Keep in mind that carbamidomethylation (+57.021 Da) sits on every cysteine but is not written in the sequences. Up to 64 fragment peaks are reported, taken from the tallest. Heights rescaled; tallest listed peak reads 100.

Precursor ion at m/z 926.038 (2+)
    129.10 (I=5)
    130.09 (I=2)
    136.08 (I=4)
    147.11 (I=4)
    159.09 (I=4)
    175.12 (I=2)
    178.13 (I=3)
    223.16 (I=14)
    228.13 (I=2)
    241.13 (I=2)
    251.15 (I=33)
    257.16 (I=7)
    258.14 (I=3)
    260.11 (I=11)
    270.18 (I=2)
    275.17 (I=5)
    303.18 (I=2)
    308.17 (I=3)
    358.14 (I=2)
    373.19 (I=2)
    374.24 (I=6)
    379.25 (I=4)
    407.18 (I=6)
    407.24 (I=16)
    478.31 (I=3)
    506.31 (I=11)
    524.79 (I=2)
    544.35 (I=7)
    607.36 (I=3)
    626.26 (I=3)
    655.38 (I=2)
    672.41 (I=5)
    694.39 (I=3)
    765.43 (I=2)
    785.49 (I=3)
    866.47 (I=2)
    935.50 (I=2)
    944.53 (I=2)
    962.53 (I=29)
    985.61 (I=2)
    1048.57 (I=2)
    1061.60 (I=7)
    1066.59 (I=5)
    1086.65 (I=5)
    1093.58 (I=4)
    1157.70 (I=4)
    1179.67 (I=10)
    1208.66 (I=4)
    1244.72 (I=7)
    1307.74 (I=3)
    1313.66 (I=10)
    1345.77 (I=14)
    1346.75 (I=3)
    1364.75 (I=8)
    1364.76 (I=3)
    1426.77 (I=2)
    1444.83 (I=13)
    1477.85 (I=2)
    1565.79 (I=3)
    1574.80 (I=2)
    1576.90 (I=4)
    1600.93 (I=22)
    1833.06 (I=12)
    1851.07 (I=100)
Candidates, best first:
* HLGVVTSATSLIQGLVQK (99%)
Calculated mass: 1850.0625 Da; Protein match: AP-2 complex subunit alpha (NEMVEDRAFT_v1g236331, A7RH33); Species: Nematostella vectensis; Observed mass: 1850.061 Da; Order not shown by the fragments: H1-L2, S10-L11
Peak annotations:
| m/z | ion |
|---|---|
| 147.11 | y1 |
| 275.17 | y2 |
| 374.24 | y3 |
| 544.35 | y5 |
| 672.41 | y6 |
| 785.49 | y7 |
| 985.61 | y9 |
| 1086.65 | y10 |
| 1157.70 | y11 |
| 1244.72 | y12 |
| 1345.77 | y13 |
| 1444.83 | y14 |
| 1600.93 | y16 |
| 251.15 | b2 |
| 308.17 | b3 |
| 407.24 | b4 |
| 506.31 | b5 |
| 607.36 | b6 |
| 694.39 | b7 |
| 765.43 | b8 |
| 866.47 | b9 |
| 1066.59 | b11 |
| 1179.67 | b12 |
| 1307.74 | b13 |
| 1364.75 | b14 |
| 1477.85 | b15 |
| 1576.90 | b16 |
| 129.10 | y1-H2O |
| 130.09 | y1-NH3 |
| 257.16 | y2-H2O |
| 258.14 | y2-NH3 |
| 655.38 | y6-NH3 |
| 935.50 | b10-H2O |
| 1048.57 | b11-H2O |
| 524.79 | b11-H2O^2 |
| 1346.75 | b14-H2O |
| 223.16 | a2 |
| 379.25 | a4 |
| 478.31 | a5 |
| 1851.07 | precursor |
| 228.13 | internal VQ |
| 270.18 | internal LGV |

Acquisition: The biological source of the sample is Nematostella vectensis. Digestion of the proteins employed trypsin. MS used: Q Exactive. The software merged each recognised isotope cluster into one peak at charge 1.